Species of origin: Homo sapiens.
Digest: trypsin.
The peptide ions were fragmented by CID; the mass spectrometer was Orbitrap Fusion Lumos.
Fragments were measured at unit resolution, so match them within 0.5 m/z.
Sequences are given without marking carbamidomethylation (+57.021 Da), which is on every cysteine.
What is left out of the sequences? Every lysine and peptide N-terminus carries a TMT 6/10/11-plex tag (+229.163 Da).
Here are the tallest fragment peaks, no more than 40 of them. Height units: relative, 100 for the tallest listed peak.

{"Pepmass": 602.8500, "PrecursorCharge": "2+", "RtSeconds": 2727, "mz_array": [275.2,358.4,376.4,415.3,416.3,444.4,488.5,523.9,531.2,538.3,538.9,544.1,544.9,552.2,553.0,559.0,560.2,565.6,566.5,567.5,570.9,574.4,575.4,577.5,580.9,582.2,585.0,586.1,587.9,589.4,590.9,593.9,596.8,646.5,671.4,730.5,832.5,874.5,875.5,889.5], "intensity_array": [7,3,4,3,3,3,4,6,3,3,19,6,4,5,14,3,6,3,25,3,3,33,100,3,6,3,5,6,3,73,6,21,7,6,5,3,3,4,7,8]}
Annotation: {"376.4": "y1", "416.3": "b2", "574.4": "y3 or b4", "593.9": "prec-H2O 2+"}
Candidate: ADGTGPTK 55%; alternatively ADNDALK 5%; alternatively anything else 40%
Another sequence also explains some of the peaks.
Precursor neutral mass: 1203.685 Da